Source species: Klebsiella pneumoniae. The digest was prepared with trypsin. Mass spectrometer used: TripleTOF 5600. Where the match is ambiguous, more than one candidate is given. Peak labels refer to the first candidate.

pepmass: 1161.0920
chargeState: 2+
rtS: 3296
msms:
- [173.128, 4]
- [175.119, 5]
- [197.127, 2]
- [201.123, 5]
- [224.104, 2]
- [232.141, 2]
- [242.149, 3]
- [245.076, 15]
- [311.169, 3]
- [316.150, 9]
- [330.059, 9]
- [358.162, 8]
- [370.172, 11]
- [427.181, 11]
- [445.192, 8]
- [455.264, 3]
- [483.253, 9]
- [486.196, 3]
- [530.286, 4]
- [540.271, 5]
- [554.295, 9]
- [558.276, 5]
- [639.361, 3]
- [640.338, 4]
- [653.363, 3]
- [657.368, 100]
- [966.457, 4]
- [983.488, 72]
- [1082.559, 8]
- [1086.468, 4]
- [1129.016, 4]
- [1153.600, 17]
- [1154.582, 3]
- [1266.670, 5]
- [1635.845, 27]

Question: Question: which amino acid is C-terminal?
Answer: Arginine (R)

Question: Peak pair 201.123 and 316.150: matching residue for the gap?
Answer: The peaks are 115.027 apart, matching aspartate (D) with residue mass 115.027.

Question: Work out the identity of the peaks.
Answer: 175.119 [y1+], 232.141 [y2+], 657.368 [y6+], 983.488 [y9+], 1082.559 [y10+], 1153.600 [y11+], 1266.670 [y12+], 1635.845 [y16+], 201.123 [b2+], 316.150 [b3+], 445.192 [b4+], 558.276 [b5+], 639.361 [y6-H2O+], 640.338 [y6-NH3+], 966.457 [y9-NH3+], 427.181 [b4-H2O+], 540.271 [b5-H2O+], 173.128 [a2+], 530.286 [a5+], 197.127 [int. VP], 242.149 [int. LQ], 245.076 [int. DE], 311.169 [int. VPN], 358.162 [int. LDE], 370.172 [int. QPGS], 483.253 [int. PGSQI], 554.295 [int. PGSQIA]

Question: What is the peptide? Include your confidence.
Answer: SLDELQPGSQIAVPNDPTNLGR
Probability: 0.99

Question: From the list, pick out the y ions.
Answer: y1, y2, y6, y9, y10, y11, y12 and y16.

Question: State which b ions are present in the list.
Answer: b2, b3, b4 and b5.

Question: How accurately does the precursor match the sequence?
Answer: The m/z calculates to 1161.0902, so the error is +1.5 ppm.